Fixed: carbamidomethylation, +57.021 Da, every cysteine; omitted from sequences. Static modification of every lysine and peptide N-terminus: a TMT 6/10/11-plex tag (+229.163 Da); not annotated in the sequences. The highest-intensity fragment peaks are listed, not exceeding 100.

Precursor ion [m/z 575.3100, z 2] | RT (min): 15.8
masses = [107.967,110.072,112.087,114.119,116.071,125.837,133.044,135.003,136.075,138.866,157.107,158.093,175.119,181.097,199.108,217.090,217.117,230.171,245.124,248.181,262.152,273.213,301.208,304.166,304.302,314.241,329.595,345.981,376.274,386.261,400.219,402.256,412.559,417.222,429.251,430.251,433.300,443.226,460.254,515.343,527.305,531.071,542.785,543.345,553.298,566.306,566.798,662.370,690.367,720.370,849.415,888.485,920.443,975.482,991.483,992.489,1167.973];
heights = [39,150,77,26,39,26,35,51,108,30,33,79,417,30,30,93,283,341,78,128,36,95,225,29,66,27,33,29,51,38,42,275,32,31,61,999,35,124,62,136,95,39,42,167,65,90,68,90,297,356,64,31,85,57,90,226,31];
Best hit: AEPYPTSR
Probability correct: 99%
Other contenders: n/a
Modified residues: only the fixed ones
Elemental formula: C48[13C]4H81N12[15N]O16
Monoisotopic mass: 1148.6029 Da
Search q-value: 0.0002
Residues the ladder does not order: P5-T6
Peak assignments:
m/z 175.119: y1
m/z 262.152: y2
m/z 460.254: y4
m/z 720.370: y6
m/z 849.415: y7
m/z 301.208: b1
m/z 430.251: b2
m/z 527.305: b3
m/z 690.367: b4
m/z 157.107: y1-H2O
m/z 158.093: y1-NH3
m/z 245.124: y2-NH3
m/z 443.226: y4-NH3
m/z 273.213: a1
m/z 402.256: a2
m/z 662.370: a4
m/z 566.306: prec-H2O^2
m/z 566.798: prec-NH3^2
m/z 181.097: int. PT-H2O
m/z 199.108: int. PT
m/z 112.087: immonium R-NH3
m/z 136.075: immonium Y
m/z 230.171: cleaved tag

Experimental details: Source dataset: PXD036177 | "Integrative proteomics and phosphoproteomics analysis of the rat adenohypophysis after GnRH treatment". The origin of the sample is Rattus norvegicus. The protease used was trypsin. Acquisition details: instrument Q Exactive HF, fragmentation HCD.